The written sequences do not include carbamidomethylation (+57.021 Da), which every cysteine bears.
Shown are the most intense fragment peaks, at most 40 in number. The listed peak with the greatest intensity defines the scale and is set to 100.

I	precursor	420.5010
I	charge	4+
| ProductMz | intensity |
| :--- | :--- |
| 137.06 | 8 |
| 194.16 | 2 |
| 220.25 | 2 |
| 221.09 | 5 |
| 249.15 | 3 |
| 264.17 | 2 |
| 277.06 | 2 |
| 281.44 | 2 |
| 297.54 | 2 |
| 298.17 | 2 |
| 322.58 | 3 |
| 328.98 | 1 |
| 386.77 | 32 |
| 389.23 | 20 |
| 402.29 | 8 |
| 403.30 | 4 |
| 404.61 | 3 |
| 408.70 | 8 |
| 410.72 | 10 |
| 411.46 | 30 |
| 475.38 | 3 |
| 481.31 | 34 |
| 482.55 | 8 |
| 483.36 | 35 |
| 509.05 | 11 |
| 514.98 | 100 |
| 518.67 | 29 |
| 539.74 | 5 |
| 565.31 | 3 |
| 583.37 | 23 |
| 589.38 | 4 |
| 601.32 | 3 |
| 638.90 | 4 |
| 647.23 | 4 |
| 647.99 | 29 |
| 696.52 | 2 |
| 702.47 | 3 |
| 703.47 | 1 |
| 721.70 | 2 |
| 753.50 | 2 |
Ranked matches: {"K[Label:13C(6)15N(2)]TFESIGK[Label:13C(6)15N(2)]PLPNR[Label:13C(6)15N(4)]R[Label:13C(6)15N(4)]": "99%"}
Mods: a heavy SILAC label on K1, a heavy SILAC label on K8, a heavy SILAC label on R13 and a heavy SILAC label on R14
Molecular formula: C49[13C]24H123N11[15N]12O20
Mass error: -0.9 ppm
Explained intensity: 57%
Order taken from the database: G7-R14
Ions assigned:
b2-NH3+: 221.09
y10+++: 389.23
y12+++: 481.31
y8++: 483.36
y13+++: 514.98
y9++: 539.74
y10++ or b5-H2O+: 583.37
b5+: 601.32
y11-H2O++: 638.90
y11++: 647.99
y12++: 721.70

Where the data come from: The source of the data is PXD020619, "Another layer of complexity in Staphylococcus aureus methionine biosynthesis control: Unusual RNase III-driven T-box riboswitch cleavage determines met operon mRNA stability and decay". The sample originates from Staphylococcus aureus subsp. aureus str. Newman. Conditions of this sample: strain: Newman; material: cells; medium: chemically defined medium without methionine; treatment: methionine addition after methionine deprivation; dose: 10 mM methionine. Proteolysis was carried out with trypsin. Expect fragment mass errors of up to 0.5 m/z.